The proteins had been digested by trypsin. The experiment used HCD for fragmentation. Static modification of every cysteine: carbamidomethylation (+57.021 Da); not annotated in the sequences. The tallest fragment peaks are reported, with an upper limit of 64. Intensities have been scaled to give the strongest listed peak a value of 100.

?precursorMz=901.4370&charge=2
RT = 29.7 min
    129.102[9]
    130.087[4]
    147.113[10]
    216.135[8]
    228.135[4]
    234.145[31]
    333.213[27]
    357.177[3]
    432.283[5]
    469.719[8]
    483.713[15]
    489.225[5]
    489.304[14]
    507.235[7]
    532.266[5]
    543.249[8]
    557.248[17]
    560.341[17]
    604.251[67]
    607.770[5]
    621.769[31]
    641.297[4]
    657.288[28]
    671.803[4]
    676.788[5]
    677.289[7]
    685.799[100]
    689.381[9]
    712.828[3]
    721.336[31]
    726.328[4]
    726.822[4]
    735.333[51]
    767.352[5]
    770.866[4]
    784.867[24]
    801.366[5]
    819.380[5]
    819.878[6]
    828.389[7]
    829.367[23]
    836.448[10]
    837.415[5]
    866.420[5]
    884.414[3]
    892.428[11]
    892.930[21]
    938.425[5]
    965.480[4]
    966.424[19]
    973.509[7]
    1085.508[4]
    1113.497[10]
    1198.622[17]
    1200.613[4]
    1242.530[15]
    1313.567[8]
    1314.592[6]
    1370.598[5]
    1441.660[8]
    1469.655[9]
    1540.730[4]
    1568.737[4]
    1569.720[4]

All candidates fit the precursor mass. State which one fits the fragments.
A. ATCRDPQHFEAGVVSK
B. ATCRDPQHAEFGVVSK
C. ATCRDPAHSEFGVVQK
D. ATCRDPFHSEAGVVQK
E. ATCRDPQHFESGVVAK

(A)
Count the b and y ions that match: 28 for A, 22 for B, 5 for C, 5 for D and 16 for E.

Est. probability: 0.99
Fragment matches:
129.10,y1-H2O
130.09,y1-NH3
147.11,y1
216.14,y2-H2O
228.14,int. AGV
234.15,y2
333.21,y3
357.18,int. EAGV
432.28,y4
483.71,b8++
489.23,b4
489.30,y5
557.25,b9++
560.34,y6
604.25,b5
621.77,b10++
657.29,b11++
676.79,b12-H2O++
677.29,b12-NH3++
685.80,b12++
689.38,y7
726.33,b13-H2O++
726.82,b13-NH3++
735.33,b13++
784.87,b14++
801.37,a7
819.38,b15-H2O++
819.88,b15-NH3++
828.39,b15++
829.37,b7
836.45,y8
892.43,p-H2O++
892.93,p-NH3++
938.43,a8
966.42,b8
973.51,y9
1113.50,b9
1198.62,y11
1242.53,b10
1313.57,b11
1370.60,b12
1441.66,a13
1469.66,b13
1540.73,a14
1568.74,b14